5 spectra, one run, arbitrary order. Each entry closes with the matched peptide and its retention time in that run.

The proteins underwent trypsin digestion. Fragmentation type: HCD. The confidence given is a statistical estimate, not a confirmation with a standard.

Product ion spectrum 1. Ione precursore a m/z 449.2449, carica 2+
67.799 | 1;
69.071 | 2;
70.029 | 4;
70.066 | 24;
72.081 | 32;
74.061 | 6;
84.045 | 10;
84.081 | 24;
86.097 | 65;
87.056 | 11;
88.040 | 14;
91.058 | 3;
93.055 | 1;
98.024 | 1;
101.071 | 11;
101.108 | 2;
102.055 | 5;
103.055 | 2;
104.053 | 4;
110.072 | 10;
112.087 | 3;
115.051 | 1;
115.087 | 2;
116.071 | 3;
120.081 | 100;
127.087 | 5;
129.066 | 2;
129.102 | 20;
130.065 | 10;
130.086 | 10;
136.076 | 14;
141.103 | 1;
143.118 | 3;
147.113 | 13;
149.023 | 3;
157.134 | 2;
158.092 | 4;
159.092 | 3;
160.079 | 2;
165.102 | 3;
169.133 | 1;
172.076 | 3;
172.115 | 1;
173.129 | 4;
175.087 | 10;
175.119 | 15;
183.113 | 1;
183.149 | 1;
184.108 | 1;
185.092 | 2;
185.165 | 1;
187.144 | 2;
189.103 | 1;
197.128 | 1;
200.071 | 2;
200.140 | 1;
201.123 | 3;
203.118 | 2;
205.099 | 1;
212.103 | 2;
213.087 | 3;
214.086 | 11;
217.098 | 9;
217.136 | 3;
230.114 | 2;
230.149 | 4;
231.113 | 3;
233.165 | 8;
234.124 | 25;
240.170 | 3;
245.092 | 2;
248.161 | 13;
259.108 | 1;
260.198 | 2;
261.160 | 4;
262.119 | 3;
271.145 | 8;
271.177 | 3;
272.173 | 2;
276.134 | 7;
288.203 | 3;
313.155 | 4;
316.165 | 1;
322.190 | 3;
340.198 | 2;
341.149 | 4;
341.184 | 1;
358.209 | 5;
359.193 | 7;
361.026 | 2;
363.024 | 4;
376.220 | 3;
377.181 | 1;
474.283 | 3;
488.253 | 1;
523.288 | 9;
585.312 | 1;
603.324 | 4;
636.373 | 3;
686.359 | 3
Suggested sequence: NFLFQTK 99%
Explained peaks:
74.061 → immonium T
84.045 → immonium Q-NH3
84.081 → immonium K-NH3
86.097 → immonium L/I
87.056 → a1
101.071 → immonium Q
101.108 → immonium K
120.081 → immonium F
129.102 → y1-H2O
130.086 → y1-NH3
147.113 → y1
212.103 → internal-QT-H2O
230.114 → internal-QT
230.149 → y2-H2O
233.165 → internal-FL-CO
234.124 → a2
245.092 → b2-NH3
248.161 → y2
261.160 → internal-FL
262.119 → b2
276.134 → internal-FQ
358.209 → y3-H2O
359.193 → y3-NH3
376.220 → y3
377.181 → internal-FQT
523.288 → y4
636.373 → y5
RT: 34.0 min

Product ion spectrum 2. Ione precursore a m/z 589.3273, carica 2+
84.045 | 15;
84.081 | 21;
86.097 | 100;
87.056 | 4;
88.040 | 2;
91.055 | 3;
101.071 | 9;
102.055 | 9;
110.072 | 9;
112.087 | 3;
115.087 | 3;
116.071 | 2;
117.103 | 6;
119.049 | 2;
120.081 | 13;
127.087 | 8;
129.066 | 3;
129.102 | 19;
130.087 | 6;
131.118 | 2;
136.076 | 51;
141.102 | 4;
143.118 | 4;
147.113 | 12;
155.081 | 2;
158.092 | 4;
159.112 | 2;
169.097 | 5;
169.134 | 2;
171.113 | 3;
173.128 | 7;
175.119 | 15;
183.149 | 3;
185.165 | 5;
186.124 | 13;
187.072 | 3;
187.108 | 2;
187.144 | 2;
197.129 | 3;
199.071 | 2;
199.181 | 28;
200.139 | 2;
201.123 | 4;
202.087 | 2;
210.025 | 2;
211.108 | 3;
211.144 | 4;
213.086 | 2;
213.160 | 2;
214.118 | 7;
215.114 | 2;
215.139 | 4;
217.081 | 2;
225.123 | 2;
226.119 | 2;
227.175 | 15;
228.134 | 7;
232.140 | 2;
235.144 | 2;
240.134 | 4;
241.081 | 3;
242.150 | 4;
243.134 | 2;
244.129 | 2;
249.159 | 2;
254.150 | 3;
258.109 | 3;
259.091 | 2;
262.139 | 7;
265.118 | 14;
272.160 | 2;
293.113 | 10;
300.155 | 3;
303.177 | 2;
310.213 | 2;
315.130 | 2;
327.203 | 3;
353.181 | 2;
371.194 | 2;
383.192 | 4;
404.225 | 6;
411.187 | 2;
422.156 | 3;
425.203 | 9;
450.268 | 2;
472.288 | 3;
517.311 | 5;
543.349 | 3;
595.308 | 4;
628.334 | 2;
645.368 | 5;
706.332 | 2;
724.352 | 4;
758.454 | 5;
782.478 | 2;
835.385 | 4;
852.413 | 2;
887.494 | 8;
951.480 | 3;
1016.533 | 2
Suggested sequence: ILVQEGIYDK 99%
Explained peaks:
84.045 → immonium E-H2O
84.081 → immonium K-NH3
86.097 → immonium L/I
88.040 → immonium D
101.071 → immonium Q
102.055 → immonium E
129.102 → y1-H2O
130.087 → y1-NH3
136.076 → immonium Y
147.113 → y1
199.181 → a2
227.175 → b2
244.129 → y2-H2O
262.139 → y2
300.155 → internal-EGI
315.130 → internal-QEG
425.203 → y3
595.308 → y5
724.352 → y6
835.385 → y7-NH3
852.413 → y7
951.480 → y8
RT: 30.7 min

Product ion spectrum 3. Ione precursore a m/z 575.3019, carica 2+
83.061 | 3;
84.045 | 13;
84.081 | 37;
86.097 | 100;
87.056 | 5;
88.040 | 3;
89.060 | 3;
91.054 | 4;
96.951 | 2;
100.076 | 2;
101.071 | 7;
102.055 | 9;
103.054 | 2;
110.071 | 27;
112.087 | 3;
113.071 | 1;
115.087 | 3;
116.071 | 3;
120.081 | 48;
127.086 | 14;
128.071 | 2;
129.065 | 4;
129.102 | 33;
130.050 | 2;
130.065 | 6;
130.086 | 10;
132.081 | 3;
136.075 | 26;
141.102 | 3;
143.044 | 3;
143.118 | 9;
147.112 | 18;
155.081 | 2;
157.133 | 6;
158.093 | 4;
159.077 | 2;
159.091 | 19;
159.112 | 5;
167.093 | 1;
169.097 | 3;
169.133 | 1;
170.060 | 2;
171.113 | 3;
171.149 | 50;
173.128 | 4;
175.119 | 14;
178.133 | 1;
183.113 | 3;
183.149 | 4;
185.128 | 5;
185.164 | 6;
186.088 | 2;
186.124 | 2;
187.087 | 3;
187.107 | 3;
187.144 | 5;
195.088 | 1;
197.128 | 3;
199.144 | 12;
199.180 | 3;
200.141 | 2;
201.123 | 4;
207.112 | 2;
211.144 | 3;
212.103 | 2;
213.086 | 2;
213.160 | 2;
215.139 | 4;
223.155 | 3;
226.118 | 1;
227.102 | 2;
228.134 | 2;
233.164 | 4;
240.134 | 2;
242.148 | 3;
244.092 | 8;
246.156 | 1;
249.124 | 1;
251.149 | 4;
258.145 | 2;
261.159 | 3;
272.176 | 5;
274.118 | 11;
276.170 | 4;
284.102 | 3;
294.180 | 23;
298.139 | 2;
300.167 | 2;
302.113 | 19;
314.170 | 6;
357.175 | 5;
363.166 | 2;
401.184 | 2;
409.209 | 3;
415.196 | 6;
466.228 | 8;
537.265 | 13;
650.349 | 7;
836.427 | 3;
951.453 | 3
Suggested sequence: VVDWLAGDFK 99%
Explained peaks:
84.081 → immonium K-NH3
86.097 → immonium L/I
88.040 → immonium D
101.071 → internal-AG-CO
120.081 → immonium F
129.065 → internal-AG
129.102 → y1-H2O
130.086 → y1-NH3
147.112 → y1
157.133 → internal-LA-CO
159.091 → immonium W
171.149 → a2
185.128 → internal-LA
199.144 → b2
242.148 → internal-LAG
244.092 → internal-AGD
272.176 → internal-WL-CO
274.118 → internal-DW-CO
276.170 → y2-H2O
294.180 → y2
300.167 → internal-WL
302.113 → internal-DW
314.170 → b3
357.175 → internal-LAGD
401.184 → internal-VDW
409.209 → y3
415.196 → internal-DWL
466.228 → y4
537.265 → y5
650.349 → y6
836.427 → y7
951.453 → y8
RT: 54.0 min

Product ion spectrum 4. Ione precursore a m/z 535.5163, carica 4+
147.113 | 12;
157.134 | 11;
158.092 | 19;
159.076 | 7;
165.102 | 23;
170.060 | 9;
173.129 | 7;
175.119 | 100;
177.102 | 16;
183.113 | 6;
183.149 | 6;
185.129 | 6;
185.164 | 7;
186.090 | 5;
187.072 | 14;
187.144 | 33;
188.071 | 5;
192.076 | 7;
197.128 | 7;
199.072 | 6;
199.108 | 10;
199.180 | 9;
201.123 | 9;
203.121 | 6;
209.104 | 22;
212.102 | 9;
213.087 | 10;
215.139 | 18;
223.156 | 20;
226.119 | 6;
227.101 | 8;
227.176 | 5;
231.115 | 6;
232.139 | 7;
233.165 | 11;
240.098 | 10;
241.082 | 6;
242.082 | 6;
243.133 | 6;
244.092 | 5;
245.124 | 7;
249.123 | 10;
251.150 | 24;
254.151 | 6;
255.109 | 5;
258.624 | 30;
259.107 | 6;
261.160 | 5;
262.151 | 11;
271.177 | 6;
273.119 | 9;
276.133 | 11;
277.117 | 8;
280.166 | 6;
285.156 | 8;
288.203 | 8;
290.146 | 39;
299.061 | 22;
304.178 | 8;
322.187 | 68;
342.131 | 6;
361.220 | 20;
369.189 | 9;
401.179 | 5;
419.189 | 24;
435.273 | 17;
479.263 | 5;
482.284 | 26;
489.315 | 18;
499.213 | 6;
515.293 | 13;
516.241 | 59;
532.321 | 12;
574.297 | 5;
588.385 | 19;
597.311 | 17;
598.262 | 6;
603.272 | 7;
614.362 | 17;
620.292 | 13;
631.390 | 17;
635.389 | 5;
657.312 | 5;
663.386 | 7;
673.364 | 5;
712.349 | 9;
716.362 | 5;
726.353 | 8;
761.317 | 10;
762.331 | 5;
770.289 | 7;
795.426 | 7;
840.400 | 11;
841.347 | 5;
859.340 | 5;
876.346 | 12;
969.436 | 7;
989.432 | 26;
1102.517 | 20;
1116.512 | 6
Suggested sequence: IAHLLDYNDRPDLSPEDR 99%
Explained peaks:
157.134 → a2
158.092 → y1-NH3
175.119 → y1
185.129 → b2
258.624 → y4(2+)
273.119 → y2-NH3
290.146 → y2
304.178 → b3-H2O
322.187 → b3
342.131 → internal-PED
369.189 → internal-DRP
401.179 → y3-H2O
419.189 → y3
435.273 → b4
479.263 → internal-HLLD
499.213 → y4-NH3
516.241 → y4
574.297 → b15(3+)
597.311 → b10-H2O(2+)
603.272 → y5
635.389 → a6
657.312 → y11(2+)
663.386 → b6
712.349 → b12(2+)
716.362 → y6
RT: 37.7 min

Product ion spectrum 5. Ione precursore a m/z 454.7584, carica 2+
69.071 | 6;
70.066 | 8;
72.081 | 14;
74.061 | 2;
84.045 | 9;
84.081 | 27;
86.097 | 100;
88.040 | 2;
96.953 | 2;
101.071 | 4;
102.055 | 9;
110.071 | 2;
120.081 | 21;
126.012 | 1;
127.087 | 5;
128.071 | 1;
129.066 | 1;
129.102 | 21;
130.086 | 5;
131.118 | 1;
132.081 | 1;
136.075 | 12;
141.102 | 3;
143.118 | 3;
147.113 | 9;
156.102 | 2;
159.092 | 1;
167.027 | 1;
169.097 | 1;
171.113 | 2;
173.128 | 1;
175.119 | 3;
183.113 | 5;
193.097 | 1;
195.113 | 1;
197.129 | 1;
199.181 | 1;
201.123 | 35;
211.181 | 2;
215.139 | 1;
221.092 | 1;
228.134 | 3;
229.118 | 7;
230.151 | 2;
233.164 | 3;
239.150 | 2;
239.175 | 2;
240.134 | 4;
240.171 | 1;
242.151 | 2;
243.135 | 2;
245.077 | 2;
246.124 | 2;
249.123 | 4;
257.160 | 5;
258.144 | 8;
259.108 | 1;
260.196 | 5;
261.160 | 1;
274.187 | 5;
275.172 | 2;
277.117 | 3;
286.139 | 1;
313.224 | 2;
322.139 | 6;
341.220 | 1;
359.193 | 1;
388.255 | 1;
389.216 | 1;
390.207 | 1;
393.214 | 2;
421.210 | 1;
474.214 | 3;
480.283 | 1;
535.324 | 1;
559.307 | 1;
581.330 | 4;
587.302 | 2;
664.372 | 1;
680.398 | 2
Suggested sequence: DLVTGYLK 95%
Explained peaks:
72.081 → immonium V
74.061 → immonium T
84.081 → immonium K-NH3
86.097 → immonium L/I
88.040 → a1
129.102 → y1-H2O
130.086 → y1-NH3
136.075 → immonium Y
147.113 → y1
193.097 → internal-GY-CO
201.123 → a2
221.092 → internal-GY
229.118 → b2
240.134 → internal-VTG-H2O
258.144 → internal-VTG
260.196 → y2
322.139 → internal-TGY
421.210 → internal-VTGY
480.283 → y4
581.330 → y5
680.398 → y6
Likely interfering peptide: TKEDIIEFIQK, 3+, precursor 455.25. Ions: b2 230.151, y2 275.172, b3 359.193, y3 388.255, y4 535.324, b5 587.302
RT: 38.9 min